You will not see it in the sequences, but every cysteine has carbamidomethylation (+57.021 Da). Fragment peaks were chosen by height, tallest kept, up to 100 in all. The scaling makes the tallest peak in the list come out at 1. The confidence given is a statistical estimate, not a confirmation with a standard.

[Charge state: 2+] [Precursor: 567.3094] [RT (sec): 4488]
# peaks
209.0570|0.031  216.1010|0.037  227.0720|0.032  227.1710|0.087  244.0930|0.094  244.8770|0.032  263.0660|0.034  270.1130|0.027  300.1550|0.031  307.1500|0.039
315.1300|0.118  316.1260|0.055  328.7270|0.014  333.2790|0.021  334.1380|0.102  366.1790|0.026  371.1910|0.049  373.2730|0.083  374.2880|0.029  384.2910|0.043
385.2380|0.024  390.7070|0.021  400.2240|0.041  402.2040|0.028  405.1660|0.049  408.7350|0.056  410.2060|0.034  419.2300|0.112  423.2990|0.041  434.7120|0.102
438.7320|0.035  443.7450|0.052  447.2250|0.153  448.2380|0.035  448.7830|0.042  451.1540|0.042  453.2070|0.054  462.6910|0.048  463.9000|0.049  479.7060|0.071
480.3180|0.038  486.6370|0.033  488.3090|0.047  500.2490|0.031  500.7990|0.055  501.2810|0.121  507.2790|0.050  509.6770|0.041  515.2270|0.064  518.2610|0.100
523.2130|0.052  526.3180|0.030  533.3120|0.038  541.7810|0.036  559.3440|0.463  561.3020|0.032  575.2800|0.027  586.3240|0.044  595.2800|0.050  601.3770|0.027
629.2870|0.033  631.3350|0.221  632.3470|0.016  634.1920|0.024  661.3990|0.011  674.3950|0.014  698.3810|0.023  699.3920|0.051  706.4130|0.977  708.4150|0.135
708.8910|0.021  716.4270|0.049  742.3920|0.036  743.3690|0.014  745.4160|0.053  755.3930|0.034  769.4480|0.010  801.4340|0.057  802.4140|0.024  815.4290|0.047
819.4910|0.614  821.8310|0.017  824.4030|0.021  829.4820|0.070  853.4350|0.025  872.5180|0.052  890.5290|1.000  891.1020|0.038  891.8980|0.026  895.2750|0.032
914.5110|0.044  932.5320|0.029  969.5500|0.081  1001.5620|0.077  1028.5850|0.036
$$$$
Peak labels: 488.3090 y4+, 559.3440 y5+ +A, 706.4130 y6+ +F, 819.4910 y7+ +I, 890.5290 y8+ +A, 244.0930 b2+ +DQ, 315.1300 b3+ +A, 575.2800 b5+ +IF, 872.5180 y8-H2O+, 1001.5620 y9-NH3+, 500.7990 y9-H2O++, 501.2810 y9-NH3++, 410.2060 b4-H2O+, 629.2870 b6-NH3+, 216.1010 a2+, 300.1550 int(ADL), 334.1380 int(FAD), 447.2250 int(IFAD)
Peptide: DQAIFADLIK (confident)
Modifications: none | Matched intensity: 54% | Cleavages seen: 5 of 9 | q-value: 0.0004 | Neutral mass: 1132.604 Da | Residues whose order the peaks leave open: D1-Q2, D7-K10

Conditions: Digestion: trypsin. Instrument of acquisition: timsTOF Pro.